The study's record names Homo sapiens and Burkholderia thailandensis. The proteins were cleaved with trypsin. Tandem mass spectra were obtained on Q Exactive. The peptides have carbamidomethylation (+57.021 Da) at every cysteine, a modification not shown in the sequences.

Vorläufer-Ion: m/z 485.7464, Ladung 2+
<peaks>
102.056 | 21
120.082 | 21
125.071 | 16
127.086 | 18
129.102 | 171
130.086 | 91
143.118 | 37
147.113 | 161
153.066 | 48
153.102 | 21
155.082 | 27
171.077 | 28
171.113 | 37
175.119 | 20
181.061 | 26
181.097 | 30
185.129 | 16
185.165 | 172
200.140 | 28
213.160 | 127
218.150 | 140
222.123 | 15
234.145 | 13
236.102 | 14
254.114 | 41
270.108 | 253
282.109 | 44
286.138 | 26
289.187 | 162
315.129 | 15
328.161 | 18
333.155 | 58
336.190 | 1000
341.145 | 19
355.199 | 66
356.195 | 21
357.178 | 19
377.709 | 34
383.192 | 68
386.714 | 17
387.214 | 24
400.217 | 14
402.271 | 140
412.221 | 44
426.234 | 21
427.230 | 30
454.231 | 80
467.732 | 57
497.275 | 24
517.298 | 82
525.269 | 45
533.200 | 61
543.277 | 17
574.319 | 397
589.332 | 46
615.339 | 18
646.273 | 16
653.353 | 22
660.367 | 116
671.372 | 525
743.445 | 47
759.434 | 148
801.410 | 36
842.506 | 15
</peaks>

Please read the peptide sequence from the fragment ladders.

The precursor m/z of 485.7464 at charge 2+ translates to a neutral mass of 969.478 Da.

The y ions, taken from the C-terminus, build up from water plus a proton (19.018):
y1 147.113: +128.095 = K
y2 218.150: +71.037 = A
y3 289.187: +71.037 = A
y4 402.271: +113.084 = L/I
y5 517.298: +115.027 = D
y6 574.319: +57.021 = G
y7 671.372: +97.053 = P
From the last y ion to the whole peptide (MH+): 299.11 = residues left unassigned

These singly charged ions give only part of the sequence: [gap 299.11]PGDLAAK. L is written for L/I.

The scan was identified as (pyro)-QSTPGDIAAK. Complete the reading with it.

299.11 = (pyro)-QST (calculated 299.112)
Calculated mass 969.477 Da; observed 969.478 Da.

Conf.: very strong, 99%
Explained peaks:
mz,ion
127.086,internal PG-CO
129.102,y_1-H2O
130.086,y_1-NH3
147.113,y_1
155.082,internal PG
171.077,a_2
181.061,b_2-H2O
185.129,internal IA
200.140,y_2-H2O
218.150,y_2
270.108,internal PGD
282.109,b_3-H2O
286.138,internal STP
289.187,y_3
336.190,y_7²⁺
357.178,internal GDIA
377.709,y_8-H2O²⁺
383.192,internal PGDI
386.714,y_8²⁺
402.271,y_4
454.231,internal PGDIA
517.298,y_5
525.269,internal PGDIAA
574.319,y_6
671.372,y_7